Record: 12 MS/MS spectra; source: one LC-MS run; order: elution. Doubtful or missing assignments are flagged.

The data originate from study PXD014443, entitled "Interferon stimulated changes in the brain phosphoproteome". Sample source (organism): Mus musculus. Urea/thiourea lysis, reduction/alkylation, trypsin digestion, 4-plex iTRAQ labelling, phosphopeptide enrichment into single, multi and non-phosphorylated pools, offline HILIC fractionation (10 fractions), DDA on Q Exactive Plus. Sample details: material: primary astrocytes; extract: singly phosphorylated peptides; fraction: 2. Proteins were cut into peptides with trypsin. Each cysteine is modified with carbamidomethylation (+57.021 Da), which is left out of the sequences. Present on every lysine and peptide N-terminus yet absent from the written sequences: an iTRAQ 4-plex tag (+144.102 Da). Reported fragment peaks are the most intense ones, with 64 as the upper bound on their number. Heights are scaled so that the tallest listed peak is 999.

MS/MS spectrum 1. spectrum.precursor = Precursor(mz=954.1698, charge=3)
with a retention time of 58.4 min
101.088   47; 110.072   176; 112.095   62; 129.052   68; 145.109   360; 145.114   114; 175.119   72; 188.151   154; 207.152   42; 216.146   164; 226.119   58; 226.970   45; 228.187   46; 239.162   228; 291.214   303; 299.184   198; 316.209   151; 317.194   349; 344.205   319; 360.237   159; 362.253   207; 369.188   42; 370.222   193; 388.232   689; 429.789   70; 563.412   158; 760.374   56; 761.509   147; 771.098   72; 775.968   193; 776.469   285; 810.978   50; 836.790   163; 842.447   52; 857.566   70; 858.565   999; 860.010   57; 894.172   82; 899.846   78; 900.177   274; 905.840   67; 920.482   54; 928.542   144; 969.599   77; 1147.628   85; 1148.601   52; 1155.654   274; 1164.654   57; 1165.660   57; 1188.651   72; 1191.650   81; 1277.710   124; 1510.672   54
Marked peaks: {"291.214": "y1", "563.412": "y2", "761.509": "y4", "858.565": "y5", "429.789": "y5²⁺", "216.146": "b1", "317.194": "b2", "388.232": "b3", "842.447": "b7", "969.599": "y6-H2O", "299.184": "b2-H2O", "370.222": "b3-H2O", "188.151": "a1", "360.237": "a3", "226.119": "int PQ", "110.072": "imm H", "145.109": "intact tag"}
Matches:
1. ATAPQTQHVS[Phospho]PM[Oxidation]RQVEPPTKK with an M+1 precursor: 80%
2. ATAPQT[Phospho]QHVSPM[Oxidation]RQVEPPTKK with an M+1 precursor: 5%
The doubt is over which residue is modified.

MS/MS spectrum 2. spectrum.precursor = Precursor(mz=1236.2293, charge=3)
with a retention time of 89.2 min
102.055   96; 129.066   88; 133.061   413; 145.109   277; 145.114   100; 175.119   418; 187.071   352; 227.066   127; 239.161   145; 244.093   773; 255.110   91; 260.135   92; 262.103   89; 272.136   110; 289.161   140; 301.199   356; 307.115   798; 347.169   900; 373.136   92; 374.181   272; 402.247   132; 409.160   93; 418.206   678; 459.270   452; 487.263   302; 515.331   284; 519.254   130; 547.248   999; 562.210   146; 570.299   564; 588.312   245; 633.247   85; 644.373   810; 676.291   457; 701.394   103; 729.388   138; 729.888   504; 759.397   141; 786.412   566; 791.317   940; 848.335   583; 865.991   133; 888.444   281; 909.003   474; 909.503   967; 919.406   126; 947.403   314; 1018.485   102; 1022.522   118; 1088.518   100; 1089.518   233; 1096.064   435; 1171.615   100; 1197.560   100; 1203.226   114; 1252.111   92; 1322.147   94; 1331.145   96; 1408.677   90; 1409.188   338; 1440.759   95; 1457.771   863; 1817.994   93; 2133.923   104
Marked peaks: {"175.119": "y1", "289.161": "y2", "402.247": "y3", "515.331": "y4", "644.373": "y5", "759.397": "y6", "888.444": "y7", "1088.518": "y9", "1457.771": "y11", "729.388": "y11²⁺", "909.003": "y13²⁺", "347.169": "b2", "418.206": "b3", "547.248": "b4", "676.291": "b5", "791.317": "b6", "848.335": "b7", "947.403": "b8", "272.136": "y2-NH3", "1440.759": "y11-NH3", "1022.522": "y15-NH3²⁺", "1252.111": "y19-NH3²⁺", "1408.677": "y23-H3PO4²⁺", "519.254": "a4", "919.406": "a8", "187.071": "int DA", "244.093": "int QD", "373.136": "int QDE", "102.055": "imm E", "145.109": "intact tag", "729.888": "y11²⁺ M+1", "909.503": "y13²⁺ M+1", "1089.518": "y9 M+1", "1409.188": "y23-H3PO4²⁺ M+1"}
Matches:
1. SDAEEDGVT[Phospho]GSQDEEDSKPKAEEDEILNR with an M+2 precursor: 50%
2. SDAEEDGVTGS[Phospho]QDEEDSKPKAEEDEILNR with an M+2 precursor: 30%
3. SDAEEDGVT[Phospho]GSQ[Deamidated]DEEDSKPKAEEDEILNR with an M+1 precursor: 15%

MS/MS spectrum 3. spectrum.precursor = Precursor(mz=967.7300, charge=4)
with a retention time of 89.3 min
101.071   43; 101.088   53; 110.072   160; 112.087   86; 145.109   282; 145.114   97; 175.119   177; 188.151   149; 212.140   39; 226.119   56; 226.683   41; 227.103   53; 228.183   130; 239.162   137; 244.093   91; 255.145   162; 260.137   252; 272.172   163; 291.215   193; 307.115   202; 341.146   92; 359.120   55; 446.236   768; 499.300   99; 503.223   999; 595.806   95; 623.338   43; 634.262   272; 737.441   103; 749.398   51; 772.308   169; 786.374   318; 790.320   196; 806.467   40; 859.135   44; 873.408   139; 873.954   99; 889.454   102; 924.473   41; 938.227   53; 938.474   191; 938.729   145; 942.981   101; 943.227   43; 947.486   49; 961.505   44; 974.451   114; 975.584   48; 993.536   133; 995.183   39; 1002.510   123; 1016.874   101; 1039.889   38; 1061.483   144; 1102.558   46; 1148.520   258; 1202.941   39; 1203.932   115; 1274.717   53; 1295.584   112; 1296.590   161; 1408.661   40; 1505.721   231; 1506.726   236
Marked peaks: {"175.119": "y1", "272.172": "y2", "446.236": "y4", "786.374": "y7", "873.408": "y8", "974.451": "y9", "1061.483": "y10", "1148.520": "y11", "1295.584": "y12", "1408.661": "y13", "1505.721": "y14", "889.454": "y15²⁺", "1002.510": "y17²⁺", "1274.717": "y19²⁺", "993.536": "y23³⁺", "260.137": "b1", "503.223": "b3", "634.262": "b4", "1102.558": "b24³⁺", "255.145": "y2-NH3", "790.320": "b6-H3PO4", "226.119": "int PQ", "227.103": "int PE", "244.093": "int QD", "341.146": "int PQD", "499.300": "int KPE", "975.584": "int PTTMKK", "101.071": "imm Q", "112.087": "imm R-NH3", "145.109": "intact tag", "1296.590": "y12 M+1", "1506.726": "y14 M+1"}
Matches:
1. DQDMSS[Phospho]PTTMKKPEKPLFSSTSPQDSSPR with an M+2 precursor: 70%
2. DQDMS[Phospho]SPTTMKKPEKPLFSSTSPQDSSPR with an M+2 precursor: 20%
The doubt is over which residue is modified.

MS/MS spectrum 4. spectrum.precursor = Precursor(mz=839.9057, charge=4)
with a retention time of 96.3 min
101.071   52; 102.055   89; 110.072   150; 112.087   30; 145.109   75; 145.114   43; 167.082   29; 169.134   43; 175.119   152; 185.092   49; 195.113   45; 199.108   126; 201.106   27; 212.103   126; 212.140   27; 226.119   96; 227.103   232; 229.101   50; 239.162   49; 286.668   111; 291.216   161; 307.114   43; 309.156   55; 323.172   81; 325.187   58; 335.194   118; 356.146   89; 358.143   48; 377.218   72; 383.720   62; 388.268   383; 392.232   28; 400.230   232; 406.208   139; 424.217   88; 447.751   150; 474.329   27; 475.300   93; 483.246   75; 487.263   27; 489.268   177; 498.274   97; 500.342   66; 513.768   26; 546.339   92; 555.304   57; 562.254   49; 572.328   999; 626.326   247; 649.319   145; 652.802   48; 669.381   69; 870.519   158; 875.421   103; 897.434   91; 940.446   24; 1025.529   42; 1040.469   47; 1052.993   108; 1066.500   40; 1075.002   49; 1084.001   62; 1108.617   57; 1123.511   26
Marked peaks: {"175.119": "y1", "400.230": "y3", "626.326": "y5", "572.328": "b4", "286.668": "b4²⁺", "669.381": "b5", "335.194": "b5²⁺", "383.720": "b6²⁺", "447.751": "b7²⁺", "498.274": "b8²⁺", "1108.617": "b9", "897.434": "y16-H3PO4²⁺", "1075.002": "y19-H3PO4²⁺", "555.304": "b4-NH3", "489.268": "b8-H2O²⁺", "195.113": "int PP", "199.108": "int PE-CO", "201.106": "int PM-CO", "226.119": "int PQ", "227.103": "int PE", "229.101": "int PM", "323.172": "int PPQ", "356.146": "int PEE", "358.143": "int EPM", "424.217": "int PPQT", "101.071": "imm Q", "102.055": "imm E", "112.087": "imm R-NH3", "145.109": "intact tag"}
Matches:
1. RVGDPPQTLPEEPMEVQGAERTS[Phospho]PEPQR with an M+2 precursor: 80%
2. RVGDPPQTLPEEPMEVQGAERT[Phospho]SPEPQR with an M+2 precursor: 10%
The doubt is over which residue is modified.

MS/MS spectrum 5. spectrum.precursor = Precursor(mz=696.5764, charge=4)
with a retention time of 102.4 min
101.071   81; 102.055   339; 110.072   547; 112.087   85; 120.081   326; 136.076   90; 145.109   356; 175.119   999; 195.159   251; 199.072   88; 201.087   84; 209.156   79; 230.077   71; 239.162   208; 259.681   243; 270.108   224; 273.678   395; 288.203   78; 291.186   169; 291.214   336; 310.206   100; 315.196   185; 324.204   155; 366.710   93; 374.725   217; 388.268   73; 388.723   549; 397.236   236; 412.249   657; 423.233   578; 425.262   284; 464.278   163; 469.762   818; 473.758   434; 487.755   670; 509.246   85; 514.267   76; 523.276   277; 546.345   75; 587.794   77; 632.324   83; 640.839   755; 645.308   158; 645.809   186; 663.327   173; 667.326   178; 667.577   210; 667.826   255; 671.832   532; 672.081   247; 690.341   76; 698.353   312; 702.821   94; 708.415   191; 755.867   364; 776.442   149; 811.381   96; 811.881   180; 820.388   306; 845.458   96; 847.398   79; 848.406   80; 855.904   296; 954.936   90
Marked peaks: {"175.119": "y1", "288.203": "y2", "425.262": "y3", "291.186": "y4²⁺", "412.249": "y6²⁺", "469.762": "y7²⁺", "640.839": "y10²⁺", "698.353": "y11²⁺", "755.867": "y12²⁺", "820.388": "y13²⁺", "855.904": "y14²⁺", "209.156": "b1²⁺", "546.345": "b2", "273.678": "b2²⁺", "324.204": "b3²⁺", "776.442": "b4", "388.723": "b4²⁺", "632.324": "y10-NH3²⁺", "811.381": "y13-H2O²⁺", "811.881": "y13-NH3²⁺", "847.398": "y14-NH3²⁺", "954.936": "y16-H3PO4²⁺", "315.196": "b3-H2O²⁺", "845.458": "b5-H3PO4", "423.233": "b5-H3PO4²⁺", "487.755": "b6-H3PO4²⁺", "523.276": "b7-H3PO4²⁺", "587.794": "b8-H3PO4²⁺", "645.308": "b9-H3PO4²⁺", "702.821": "b10-H3PO4²⁺", "671.832": "prec-H3PO4⁴⁺", "201.087": "int EA", "230.077": "int DN", "102.055": "imm E", "110.072": "imm H", "112.087": "imm R-NH3", "145.109": "intact tag", "645.809": "b9-H3PO4²⁺ M+1", "672.081": "prec-H3PO4⁴⁺ M+1"}
Matches:
1. KETES[Phospho]EAEDDNLDDLERHLR with an M+1 precursor: 99%

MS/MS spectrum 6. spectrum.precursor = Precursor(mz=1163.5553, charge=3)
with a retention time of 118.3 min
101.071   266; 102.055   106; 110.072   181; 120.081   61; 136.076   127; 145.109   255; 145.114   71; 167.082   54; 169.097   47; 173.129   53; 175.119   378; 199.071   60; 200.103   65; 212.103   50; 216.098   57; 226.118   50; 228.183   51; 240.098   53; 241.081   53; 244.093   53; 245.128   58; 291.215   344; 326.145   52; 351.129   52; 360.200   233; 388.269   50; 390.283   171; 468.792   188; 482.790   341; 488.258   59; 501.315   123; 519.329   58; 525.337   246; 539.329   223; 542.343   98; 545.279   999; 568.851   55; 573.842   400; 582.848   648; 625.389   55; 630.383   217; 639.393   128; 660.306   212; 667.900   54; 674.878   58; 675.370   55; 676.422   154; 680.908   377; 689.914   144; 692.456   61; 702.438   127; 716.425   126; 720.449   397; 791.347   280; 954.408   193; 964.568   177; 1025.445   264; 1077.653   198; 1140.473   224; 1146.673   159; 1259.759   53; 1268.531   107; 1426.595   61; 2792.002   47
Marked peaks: {"175.119": "y1", "360.200": "y3", "488.258": "y4", "545.279": "y5", "660.306": "y6", "791.347": "y7", "954.408": "y8", "1025.445": "y9", "1140.473": "y10", "1268.531": "y11", "1426.595": "y13", "720.449": "b4", "964.568": "b6", "482.790": "b6²⁺", "1077.653": "b7", "539.329": "b7²⁺", "702.438": "b4-H2O", "1146.673": "b8-H3PO4", "573.842": "b8-H3PO4²⁺", "1259.759": "b9-H3PO4", "630.383": "b9-H3PO4²⁺", "680.908": "b10-H3PO4²⁺", "716.425": "b11-H3PO4²⁺", "692.456": "a4", "200.103": "int AQ", "216.098": "int QS", "244.093": "int QD", "245.128": "int PF", "101.071": "imm Q", "102.055": "imm E", "120.081": "imm F", "136.076": "imm Y", "145.109": "intact tag"}
Matches:
1. TTTKPFIS[Phospho]ITAQSSTESAQDAYMDGQGQR with an M+1 precursor: 50%
2. TTTKPFISIT[Phospho]AQSSTESAQDAYMDGQGQR with an M+1 precursor: 30%
3. TTTKPFISITAQSS[Phospho]TESAQDAYMDGQGQR with an M+1 precursor: 10%
4. TTTKPFISITAQS[Phospho]STESAQDAYMDGQGQR with an M+1 precursor: 5%
The doubt is over which residue is modified.

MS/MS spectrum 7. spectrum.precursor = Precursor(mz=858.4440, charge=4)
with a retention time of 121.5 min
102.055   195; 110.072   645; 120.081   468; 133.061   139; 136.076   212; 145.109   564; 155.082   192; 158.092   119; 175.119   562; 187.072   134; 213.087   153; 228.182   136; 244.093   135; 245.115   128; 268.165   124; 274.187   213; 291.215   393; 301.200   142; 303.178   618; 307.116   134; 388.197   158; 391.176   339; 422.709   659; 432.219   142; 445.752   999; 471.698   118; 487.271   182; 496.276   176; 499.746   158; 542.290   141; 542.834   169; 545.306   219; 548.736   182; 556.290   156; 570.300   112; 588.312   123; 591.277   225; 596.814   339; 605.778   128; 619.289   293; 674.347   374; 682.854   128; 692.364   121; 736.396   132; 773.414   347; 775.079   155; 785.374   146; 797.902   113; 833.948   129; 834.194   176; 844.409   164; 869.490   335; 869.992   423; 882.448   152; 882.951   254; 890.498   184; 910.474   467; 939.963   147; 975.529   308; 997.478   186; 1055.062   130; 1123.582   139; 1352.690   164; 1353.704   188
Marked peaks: {"175.119": "y1", "303.178": "y2", "432.219": "y3", "545.306": "y4", "674.347": "y5", "773.414": "y6", "910.474": "y7", "1123.582": "y9", "1352.690": "y11", "869.490": "y13²⁺", "975.529": "y15²⁺", "391.176": "b2", "619.289": "b4", "388.197": "b5²⁺", "471.698": "b6²⁺", "548.736": "b8²⁺", "158.092": "y1-NH3", "844.409": "b6-H3PO4", "422.709": "b6-H3PO4²⁺", "499.746": "b8-H3PO4²⁺", "556.290": "b9-H3PO4²⁺", "797.902": "b14-H3PO4²⁺", "155.082": "int PG", "213.087": "int PD", "268.165": "int PGL", "102.055": "imm E", "110.072": "imm H", "145.109": "intact tag", "869.992": "y13²⁺ M+1", "1353.704": "y11 M+1"}
Matches:
1. MDIDRS[Phospho]PGLLGTPDLKTQNVHVEIEQR with an M+1 precursor: 99%

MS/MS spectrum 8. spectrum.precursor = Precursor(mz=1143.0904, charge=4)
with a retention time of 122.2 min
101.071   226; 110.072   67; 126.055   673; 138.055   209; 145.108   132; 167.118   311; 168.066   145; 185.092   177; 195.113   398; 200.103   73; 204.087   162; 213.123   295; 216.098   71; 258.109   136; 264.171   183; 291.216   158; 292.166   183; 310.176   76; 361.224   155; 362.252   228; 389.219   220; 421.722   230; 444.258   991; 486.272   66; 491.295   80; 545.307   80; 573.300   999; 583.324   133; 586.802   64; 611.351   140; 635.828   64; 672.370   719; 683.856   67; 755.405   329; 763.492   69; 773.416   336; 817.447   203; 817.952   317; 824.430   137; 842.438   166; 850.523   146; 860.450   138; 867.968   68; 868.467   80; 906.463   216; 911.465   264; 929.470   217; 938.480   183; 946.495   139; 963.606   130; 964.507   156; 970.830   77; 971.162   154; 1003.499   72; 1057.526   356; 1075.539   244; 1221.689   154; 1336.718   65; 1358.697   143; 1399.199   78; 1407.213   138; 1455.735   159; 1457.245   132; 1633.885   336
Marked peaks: {"291.216": "y1", "362.252": "y2", "491.295": "y3", "763.492": "y4", "850.523": "y5", "963.606": "y6", "1221.689": "y8", "611.351": "y8²⁺", "1336.718": "y9", "1633.885": "y12", "817.447": "y12²⁺", "545.307": "y12³⁺", "867.968": "y13²⁺", "1358.697": "y22²⁺", "1407.213": "y23²⁺", "938.480": "y23³⁺", "1455.735": "y24²⁺", "970.830": "y24³⁺", "444.258": "b3", "573.300": "b4", "672.370": "b5", "773.416": "b6", "860.450": "b7", "1075.539": "b9", "755.405": "b6-H2O", "842.438": "b7-H2O", "929.470": "b8-H2O", "1057.526": "b9-H2O", "167.118": "int PP-CO", "185.092": "int PS", "195.113": "int PP", "200.103": "int AQ", "216.098": "int SQ", "258.109": "int QE", "292.166": "int PPP", "389.219": "int PPPP", "486.272": "int PPPPP", "583.324": "int PPPPPP", "101.071": "imm Q", "145.108": "intact tag", "817.952": "y12²⁺ M+1", "868.467": "y13²⁺ M+1", "971.162": "y24³⁺ M+1"}
Matches:
1. ALDEVTSSQPPPPPPPPPPTQEAQETTPSLDEELSKEAK with an M+2 precursor: 98%

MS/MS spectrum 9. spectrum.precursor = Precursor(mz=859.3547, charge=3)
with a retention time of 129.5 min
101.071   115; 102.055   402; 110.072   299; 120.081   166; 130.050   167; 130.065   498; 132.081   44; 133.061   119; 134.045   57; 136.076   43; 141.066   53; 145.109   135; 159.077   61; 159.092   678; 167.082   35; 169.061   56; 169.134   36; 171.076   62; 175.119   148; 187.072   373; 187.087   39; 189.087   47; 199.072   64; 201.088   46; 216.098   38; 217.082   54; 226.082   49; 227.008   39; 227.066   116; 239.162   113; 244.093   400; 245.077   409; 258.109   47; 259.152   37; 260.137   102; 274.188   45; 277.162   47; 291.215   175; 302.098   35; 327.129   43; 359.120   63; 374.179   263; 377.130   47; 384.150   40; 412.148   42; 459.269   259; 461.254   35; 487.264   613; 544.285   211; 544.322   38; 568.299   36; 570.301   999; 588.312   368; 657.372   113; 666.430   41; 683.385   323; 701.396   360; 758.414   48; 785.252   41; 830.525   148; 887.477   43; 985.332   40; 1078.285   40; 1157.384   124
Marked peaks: {"133.061": "y1", "260.137": "b1", "374.179": "b2", "487.264": "b3", "588.312": "b4", "701.396": "b5", "887.477": "b6", "244.093": "y2-H2O", "245.077": "y2-NH3", "302.098": "y3-NH3", "570.301": "b4-H2O", "683.385": "b5-H2O", "459.269": "a3", "159.077": "int EG-CO", "169.061": "int EG-H2O", "187.072": "int EG", "189.087": "int SE-CO", "199.072": "int SE-H2O", "217.082": "int SE", "258.109": "int AGE", "359.120": "int GDEG", "101.071": "imm Q", "102.055": "imm E", "159.092": "imm W", "145.109": "intact tag"}
Matches:
1. DNLTLWT[Phospho]SENQGDEGDAGEGEN with an M+1 precursor: 50%
2. DNLTLWTS[Phospho]ENQGDEGDAGEGEN with an M+1 precursor: 35%
The doubt is over which residue is modified.

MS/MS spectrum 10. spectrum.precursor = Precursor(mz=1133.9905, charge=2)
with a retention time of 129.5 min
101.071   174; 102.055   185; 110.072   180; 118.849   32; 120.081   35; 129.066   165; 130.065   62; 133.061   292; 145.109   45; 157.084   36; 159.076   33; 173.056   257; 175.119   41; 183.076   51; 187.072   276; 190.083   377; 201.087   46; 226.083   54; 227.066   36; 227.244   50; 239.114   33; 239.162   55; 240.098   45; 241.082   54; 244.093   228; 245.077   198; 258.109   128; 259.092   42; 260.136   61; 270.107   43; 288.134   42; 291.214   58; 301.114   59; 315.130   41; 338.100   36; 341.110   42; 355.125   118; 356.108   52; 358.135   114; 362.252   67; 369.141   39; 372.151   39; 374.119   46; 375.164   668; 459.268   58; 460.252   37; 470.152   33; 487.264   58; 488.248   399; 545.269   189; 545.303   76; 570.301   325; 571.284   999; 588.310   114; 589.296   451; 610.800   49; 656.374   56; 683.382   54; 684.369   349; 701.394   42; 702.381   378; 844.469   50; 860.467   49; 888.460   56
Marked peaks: {"133.061": "y1", "190.083": "y2", "260.136": "b1", "375.164": "b2", "488.248": "b3", "589.296": "b4", "702.381": "b5", "888.460": "b6", "173.056": "y2-NH3", "301.114": "y3-H2O", "358.135": "b2-NH3", "571.284": "b4-H2O", "684.369": "b5-H2O", "460.252": "a3", "860.467": "a6", "129.066": "int AG", "159.076": "int GE-CO", "183.076": "int EA-H2O", "187.072": "int GE", "201.087": "int EA", "227.066": "int DE-H2O", "240.098": "int EAG-H2O", "241.082": "int EE-H2O", "244.093": "int DQ", "245.077": "int DE", "258.109": "int EAG", "259.092": "int EE", "288.134": "int WT", "315.130": "int AGEG", "356.108": "int DEE-H2O", "372.151": "int DQQ", "374.119": "int DEE", "101.071": "imm Q", "102.055": "imm E", "145.109": "intact tag"}
Matches:
1. DN[Deamidated]LTLWTSDQQDEEAGEGN: 90%

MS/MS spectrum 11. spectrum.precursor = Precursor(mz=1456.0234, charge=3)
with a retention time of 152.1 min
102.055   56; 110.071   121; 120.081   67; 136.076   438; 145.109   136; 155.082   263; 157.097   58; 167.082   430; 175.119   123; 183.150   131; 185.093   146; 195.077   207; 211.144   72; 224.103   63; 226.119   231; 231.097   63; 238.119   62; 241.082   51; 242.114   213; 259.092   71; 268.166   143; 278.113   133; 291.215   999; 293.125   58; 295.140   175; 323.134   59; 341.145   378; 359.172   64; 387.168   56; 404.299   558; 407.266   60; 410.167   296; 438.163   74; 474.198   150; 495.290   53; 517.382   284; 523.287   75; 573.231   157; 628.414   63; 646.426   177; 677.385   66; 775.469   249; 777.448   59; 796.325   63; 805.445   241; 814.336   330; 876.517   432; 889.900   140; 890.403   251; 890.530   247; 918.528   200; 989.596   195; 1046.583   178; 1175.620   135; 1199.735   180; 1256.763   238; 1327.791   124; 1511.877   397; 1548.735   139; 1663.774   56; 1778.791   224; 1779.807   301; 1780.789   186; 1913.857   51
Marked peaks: {"291.215": "y1", "404.299": "y2", "517.382": "y3", "646.426": "y4", "775.469": "y5", "876.517": "y6", "989.596": "y7", "1199.735": "y9", "1256.763": "y10", "1327.791": "y11", "1511.877": "y13", "677.385": "b4", "805.445": "b5", "918.528": "b6", "1046.583": "b7", "1175.620": "b8", "1548.735": "b11", "1663.774": "b12", "1778.791": "b13", "889.900": "b13²⁺", "628.414": "y4-H2O", "777.448": "a5", "890.530": "a6", "155.082": "int PG", "157.097": "int PS-CO", "167.082": "int PS-H2O", "183.150": "int PL-CO", "185.093": "int PS", "211.144": "int PL", "224.103": "int PGS-H2O", "226.119": "int PQ", "231.097": "int TE", "241.082": "int EE-H2O", "242.114": "int PGS", "259.092": "int EE", "268.166": "int GPL", "341.145": "int PQD", "523.287": "int PSAGPL", "102.055": "imm E", "120.081": "imm F", "136.076": "imm Y", "145.109": "intact tag", "890.403": "b13²⁺ M+1", "1779.807": "b13 M+1"}
Matches:
1. RTFQQIQEEEDDDYPGSYS[Phospho]PQDPSAGPLLTEELIK with an M+2 precursor: 70%
2. RTFQQIQEEEDDDYPGS[Phospho]YSPQDPSAGPLLTEELIK with an M+2 precursor: 20%
The doubt is over which residue is modified.

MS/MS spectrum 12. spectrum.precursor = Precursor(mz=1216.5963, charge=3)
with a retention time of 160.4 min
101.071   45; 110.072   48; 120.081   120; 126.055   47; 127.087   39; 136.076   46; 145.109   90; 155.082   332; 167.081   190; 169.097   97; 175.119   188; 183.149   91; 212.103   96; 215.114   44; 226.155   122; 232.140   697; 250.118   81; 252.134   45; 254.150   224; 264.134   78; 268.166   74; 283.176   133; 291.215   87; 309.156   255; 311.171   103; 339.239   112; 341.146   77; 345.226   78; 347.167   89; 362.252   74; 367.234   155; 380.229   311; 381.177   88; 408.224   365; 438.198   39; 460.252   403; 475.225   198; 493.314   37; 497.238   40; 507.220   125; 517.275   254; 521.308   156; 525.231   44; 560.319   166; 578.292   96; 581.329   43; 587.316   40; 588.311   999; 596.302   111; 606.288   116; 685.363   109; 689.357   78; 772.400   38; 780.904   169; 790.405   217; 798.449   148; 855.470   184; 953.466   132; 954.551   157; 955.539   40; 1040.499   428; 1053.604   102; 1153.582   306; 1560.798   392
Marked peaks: {"175.119": "y1", "347.167": "y3", "475.225": "y4", "689.357": "y6", "790.405": "y7", "953.466": "y8", "1040.499": "y9", "1153.582": "y10", "1560.798": "y15", "780.904": "y15²⁺", "232.140": "b1", "345.226": "b2", "460.252": "b3", "517.275": "b4", "588.311": "b5", "685.363": "b6", "798.449": "b7", "855.470": "b8", "1053.604": "b10", "215.114": "y2-NH3", "772.400": "y7-H2O", "560.319": "a5", "127.087": "int PG-CO", "155.082": "int PG", "169.097": "int AP", "212.103": "int GPG", "252.134": "int PPG", "254.150": "int VPG", "268.166": "int PIG", "309.156": "int PGPG", "311.171": "int GPGV", "341.146": "int DGAP", "367.234": "int PIGV", "381.177": "int PPGE", "408.224": "int PGPGV", "438.198": "int PPGEG", "521.308": "int PGPGVI", "525.231": "int PPGEGS", "581.329": "int PIGVVD", "101.071": "imm Q", "136.076": "imm Y", "145.109": "intact tag"}
Matches:
1. SLDGAPIGVVDQS[Phospho]PPGEGSVPGPGVISYTTIQDGR with an M+1 precursor: 80%
2. SLDGAPIGVVDQSPPGEGS[Phospho]VPGPGVISYTTIQDGR with an M+1 precursor: 15%
The doubt is over which residue is modified.